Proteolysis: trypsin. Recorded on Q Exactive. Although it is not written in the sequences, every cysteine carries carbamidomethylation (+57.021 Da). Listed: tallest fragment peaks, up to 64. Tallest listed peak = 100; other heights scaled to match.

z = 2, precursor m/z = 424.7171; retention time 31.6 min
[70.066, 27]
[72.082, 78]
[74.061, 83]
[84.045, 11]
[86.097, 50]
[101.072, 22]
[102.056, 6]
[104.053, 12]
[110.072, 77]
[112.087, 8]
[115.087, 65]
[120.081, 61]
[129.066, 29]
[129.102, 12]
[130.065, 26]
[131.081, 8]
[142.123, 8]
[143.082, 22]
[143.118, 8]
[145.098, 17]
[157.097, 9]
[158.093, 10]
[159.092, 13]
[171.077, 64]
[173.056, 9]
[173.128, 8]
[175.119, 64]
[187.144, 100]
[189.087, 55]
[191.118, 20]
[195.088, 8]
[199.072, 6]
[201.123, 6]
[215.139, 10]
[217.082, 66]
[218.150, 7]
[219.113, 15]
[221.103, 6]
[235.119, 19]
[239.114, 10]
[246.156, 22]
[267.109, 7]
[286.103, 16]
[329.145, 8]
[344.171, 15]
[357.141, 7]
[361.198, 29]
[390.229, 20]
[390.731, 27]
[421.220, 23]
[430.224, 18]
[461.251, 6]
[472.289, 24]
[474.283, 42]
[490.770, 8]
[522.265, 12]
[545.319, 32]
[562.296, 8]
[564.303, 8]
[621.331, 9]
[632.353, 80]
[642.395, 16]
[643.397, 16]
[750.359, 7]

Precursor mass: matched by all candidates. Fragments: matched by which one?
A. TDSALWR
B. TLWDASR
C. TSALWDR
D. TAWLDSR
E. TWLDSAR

Best fit: A
Matched b and y fragment ions: 6 for A, 2 for B, 2 for C, 1 for D and 2 for E.

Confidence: 99%
Peak labels: 74.061: a1, 632.353: y5, 217.082: b2, 175.119: y1, 189.087: a2, 86.097: imm L/I, 474.283: y3, 545.319: y4, 361.198: y2, 286.103: b3-H2O, 344.171: y2-NH3, 159.092: imm W, 158.093: y1-NH3, 112.087: imm R-NH3, 357.141: b4-H2O, 199.072: b2-H2O